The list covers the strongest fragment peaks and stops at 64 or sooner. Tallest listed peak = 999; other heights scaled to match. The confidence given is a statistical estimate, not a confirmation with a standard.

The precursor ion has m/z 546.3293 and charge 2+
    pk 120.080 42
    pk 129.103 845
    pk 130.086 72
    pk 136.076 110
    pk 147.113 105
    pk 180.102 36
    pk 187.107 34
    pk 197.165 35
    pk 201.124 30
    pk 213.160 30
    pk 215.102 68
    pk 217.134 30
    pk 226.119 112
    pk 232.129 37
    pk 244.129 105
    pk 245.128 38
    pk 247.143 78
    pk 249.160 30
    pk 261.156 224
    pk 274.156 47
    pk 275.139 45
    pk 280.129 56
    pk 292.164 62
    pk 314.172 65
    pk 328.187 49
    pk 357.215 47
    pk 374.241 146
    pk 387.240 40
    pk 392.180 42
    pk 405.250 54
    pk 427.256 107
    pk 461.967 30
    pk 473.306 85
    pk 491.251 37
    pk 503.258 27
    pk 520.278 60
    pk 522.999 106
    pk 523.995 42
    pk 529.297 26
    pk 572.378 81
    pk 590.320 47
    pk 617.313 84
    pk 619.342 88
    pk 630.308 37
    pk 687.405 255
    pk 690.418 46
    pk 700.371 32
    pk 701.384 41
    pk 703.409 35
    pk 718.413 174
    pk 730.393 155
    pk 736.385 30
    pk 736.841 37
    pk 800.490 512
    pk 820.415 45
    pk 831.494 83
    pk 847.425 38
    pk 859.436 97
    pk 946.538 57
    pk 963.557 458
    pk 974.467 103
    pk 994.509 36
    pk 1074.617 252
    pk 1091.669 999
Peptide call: KYIDVVINK
Probability correct: 0.99
Other candidates: none close
PTMs: none | Formula: C51H86N12O14 | Calculated monoisotopic mass: 1090.6386 Da | Precursor error: +4.9 ppm | Matched intensity: 61% | Bond coverage: 8 of 8 | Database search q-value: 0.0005 | Protein: KH domain-containing, RNA-binding, signal transduction-associated protein 3 (KHDRBS3, O75525) | Species: Homo sapiens | Measured neutral mass: 1090.644 Da | Residues the ladder does not order: none
Peaks accounted for:
129.10	y1-H2O
130.09	y1-NH3
136.08	imm(Y)
147.11	y1
187.11	int(DV-CO)
213.16	int(VI)
215.10	int(DV)
244.13	y2-NH3
261.16	y2
274.16	b2-H2O
275.14	b2-NH3
292.16	b2
314.17	int(DVV)
328.19	int(IDV)
357.22	y3-NH3
374.24	y3
387.24	b3-H2O
392.18	int(YID)
405.25	b3
427.26	int(IDVV)
473.31	y4
491.25	int(YIDV)
503.26	b4-NH3
520.28	b4
572.38	y5
619.34	b5
687.41	y6
690.42	a6
701.38	b6-NH3
718.41	b6
800.49	y7
831.49	b7
946.54	y8-NH3
963.56	y8

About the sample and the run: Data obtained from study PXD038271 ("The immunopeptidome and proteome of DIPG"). Sample: Homo sapiens. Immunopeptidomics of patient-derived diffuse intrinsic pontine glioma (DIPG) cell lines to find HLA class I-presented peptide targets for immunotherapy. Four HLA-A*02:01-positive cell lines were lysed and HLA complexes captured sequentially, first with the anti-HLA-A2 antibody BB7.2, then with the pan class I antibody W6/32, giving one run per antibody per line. The analysis was done without digesting the sample with a protease.